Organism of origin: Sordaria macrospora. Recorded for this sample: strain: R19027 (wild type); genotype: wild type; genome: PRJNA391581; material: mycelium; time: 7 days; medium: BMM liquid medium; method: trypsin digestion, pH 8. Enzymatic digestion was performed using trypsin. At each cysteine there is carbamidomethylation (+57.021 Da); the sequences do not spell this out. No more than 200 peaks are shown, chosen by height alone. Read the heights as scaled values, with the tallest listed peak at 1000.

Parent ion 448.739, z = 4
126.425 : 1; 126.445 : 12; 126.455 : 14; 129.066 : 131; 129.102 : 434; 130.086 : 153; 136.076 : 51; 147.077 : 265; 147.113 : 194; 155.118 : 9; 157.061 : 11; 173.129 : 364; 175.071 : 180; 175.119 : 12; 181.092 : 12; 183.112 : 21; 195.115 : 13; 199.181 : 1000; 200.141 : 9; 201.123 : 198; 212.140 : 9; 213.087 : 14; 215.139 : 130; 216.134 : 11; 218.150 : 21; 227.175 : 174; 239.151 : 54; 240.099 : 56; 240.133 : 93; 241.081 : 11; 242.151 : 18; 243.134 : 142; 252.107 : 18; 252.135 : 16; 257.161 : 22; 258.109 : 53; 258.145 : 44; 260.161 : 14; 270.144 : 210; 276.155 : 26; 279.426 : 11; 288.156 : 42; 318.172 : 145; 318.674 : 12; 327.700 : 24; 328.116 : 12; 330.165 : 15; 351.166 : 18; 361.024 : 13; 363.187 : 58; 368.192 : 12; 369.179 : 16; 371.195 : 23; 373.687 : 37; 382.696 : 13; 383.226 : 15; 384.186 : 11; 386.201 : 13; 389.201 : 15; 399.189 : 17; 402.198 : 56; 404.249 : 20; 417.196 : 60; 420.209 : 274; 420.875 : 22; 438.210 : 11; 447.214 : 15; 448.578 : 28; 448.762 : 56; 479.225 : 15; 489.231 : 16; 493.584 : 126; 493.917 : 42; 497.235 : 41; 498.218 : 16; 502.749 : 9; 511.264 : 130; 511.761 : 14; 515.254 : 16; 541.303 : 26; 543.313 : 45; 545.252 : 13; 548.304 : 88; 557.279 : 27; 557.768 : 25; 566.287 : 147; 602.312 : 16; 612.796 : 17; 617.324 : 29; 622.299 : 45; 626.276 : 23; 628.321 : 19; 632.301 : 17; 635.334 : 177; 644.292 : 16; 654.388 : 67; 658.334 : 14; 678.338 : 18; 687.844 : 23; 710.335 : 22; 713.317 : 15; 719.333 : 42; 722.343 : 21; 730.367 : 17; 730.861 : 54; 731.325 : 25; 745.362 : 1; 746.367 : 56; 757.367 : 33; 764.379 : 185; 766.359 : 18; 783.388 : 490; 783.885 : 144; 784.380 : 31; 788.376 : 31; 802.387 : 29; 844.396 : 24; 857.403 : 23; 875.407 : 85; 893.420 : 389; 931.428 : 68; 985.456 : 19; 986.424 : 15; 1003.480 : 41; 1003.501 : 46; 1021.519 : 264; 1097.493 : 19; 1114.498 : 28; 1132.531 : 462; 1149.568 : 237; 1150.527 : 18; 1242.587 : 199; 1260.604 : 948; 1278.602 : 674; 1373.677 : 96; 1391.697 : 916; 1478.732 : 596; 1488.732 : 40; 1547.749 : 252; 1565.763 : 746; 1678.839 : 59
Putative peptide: IISSIEQKEESKGSEK
Assignment confidence: very strong, 99%
Formula: C75H130N20O30 | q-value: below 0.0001
Peak annotations:
m/z 129.102: y1-H2O
m/z 130.086: y1-NH3
m/z 147.077: internal SS-CO
m/z 147.113: y1
m/z 157.061: internal SS-H2O
m/z 173.129: internal IS-CO
m/z 175.071: internal SS
m/z 183.112: internal IS-H2O
m/z 199.181: a2
m/z 201.123: internal IS
m/z 215.139: internal IE-CO
m/z 216.134: internal SK
m/z 227.175: b2
m/z 240.099: internal EQ-H2O
m/z 243.134: internal IE
m/z 257.161: internal QK
m/z 258.109: internal EQ
m/z 258.145: y2-H2O
m/z 270.144: internal ISS-H2O
m/z 276.155: y2
m/z 288.156: internal ISS
m/z 318.172: y6²⁺
m/z 318.674: y6²⁺ iso1
m/z 330.165: internal SIE
m/z 363.187: y3
m/z 368.192: internal EQK-H2O
m/z 371.195: internal IEQ
m/z 373.687: y7-H2O²⁺
m/z 382.696: y7²⁺
m/z 383.226: b4-H2O
m/z 386.201: internal EQK
m/z 402.198: y4-H2O
m/z 417.196: internal SSIE
m/z 420.209: y4
m/z 438.210: y8-H2O²⁺
m/z 493.584: y13³⁺
m/z 493.917: y13³⁺ iso1
m/z 502.749: y9-NH3²⁺
m/z 511.264: y9²⁺
m/z 511.761: y9²⁺ iso1
m/z 548.304: y5
m/z 566.287: y10-H2O²⁺
m/z 617.324: y6-H2O
m/z 635.334: y6
m/z 687.844: y12-NH3²⁺
m/z 730.861: y13-H2O²⁺
m/z 746.367: y7-H2O
m/z 764.379: y7
m/z 783.388: y14²⁺
m/z 783.885: y14²⁺ iso1
m/z 784.380: y14²⁺ iso2
m/z 875.407: y8-H2O
m/z 893.420: y8
m/z 1003.501: y9-H2O
m/z 1021.519: y9
m/z 1149.568: y10
m/z 1260.604: y11-H2O
m/z 1391.697: y12
m/z 1478.732: y13
m/z 1547.749: y14-H2O
m/z 1565.763: y14
m/z 1678.839: y15